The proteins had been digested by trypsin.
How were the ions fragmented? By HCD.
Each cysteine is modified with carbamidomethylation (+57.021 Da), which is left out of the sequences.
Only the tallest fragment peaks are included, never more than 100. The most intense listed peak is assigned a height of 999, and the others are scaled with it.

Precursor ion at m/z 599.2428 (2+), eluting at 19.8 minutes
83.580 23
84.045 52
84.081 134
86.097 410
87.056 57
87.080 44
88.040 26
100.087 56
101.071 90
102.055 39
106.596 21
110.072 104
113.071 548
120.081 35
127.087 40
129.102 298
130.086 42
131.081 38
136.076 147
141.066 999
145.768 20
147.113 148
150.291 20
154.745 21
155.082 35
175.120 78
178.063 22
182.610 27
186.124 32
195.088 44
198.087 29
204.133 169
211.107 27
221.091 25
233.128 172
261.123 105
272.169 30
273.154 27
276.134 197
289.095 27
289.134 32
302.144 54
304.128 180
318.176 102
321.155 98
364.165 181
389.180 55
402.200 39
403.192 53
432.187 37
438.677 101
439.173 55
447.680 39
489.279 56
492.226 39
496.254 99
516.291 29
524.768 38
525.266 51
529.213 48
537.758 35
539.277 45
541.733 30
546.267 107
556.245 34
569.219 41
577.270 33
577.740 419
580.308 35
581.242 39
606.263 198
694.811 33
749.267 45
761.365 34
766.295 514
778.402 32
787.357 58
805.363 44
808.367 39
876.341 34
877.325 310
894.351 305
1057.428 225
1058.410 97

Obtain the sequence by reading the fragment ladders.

Precursor m/z 599.2428, charge 2+, neutral mass 1196.471 Da.

Here is the y series, read from the C-terminus and starting from water plus a proton (19.018):
y1 147.113: +128.095 = K
y2 204.133: +57.020 = G
y3 364.165: +160.032 = C(+57.02)
y4 492.226: +128.061 = Q
y5 606.263: +114.037 = N
y6 766.295: +160.032 = C(+57.02)
y7 894.351: +128.056 = Q
y8 1057.428: +163.077 = Y
Step from the final y ion to the whole peptide (MH+): 140.05 = P with the terminal +43.01

b series, read from the N-terminus, beginning at a proton (1.007):
b1 141.066: +140.059 = P with the terminal +43.01
b2 304.128: +163.062 = Y
b3 432.187: +128.059 = Q

The matching peptide is (carb)-PYQCNQCGK; 1196.470 Da is its calculated mass.

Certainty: 0.99
Assignments: immonium Q-NH3 84.045 | immonium K-NH3 84.081 | immonium N 87.056 | immonium Q 101.071 | a1 113.071 | y1-H2O 129.102 | y1-NH3 130.086 | immonium Y 136.076 | b1 141.066 | y1 147.113 | y2-H2O 186.124 | y2 204.133 | a2 276.134 | internal QC 289.095 | b2 304.128 | y3 364.165 | b3 432.187 | y7-NH3++ 439.173 | y7++ 447.680 | y4 492.226 | y8++ 529.213 | y5 606.263 | y6-NH3 749.267 | y6 766.295 | y7-NH3 877.325 | y7 894.351 | y8 1057.428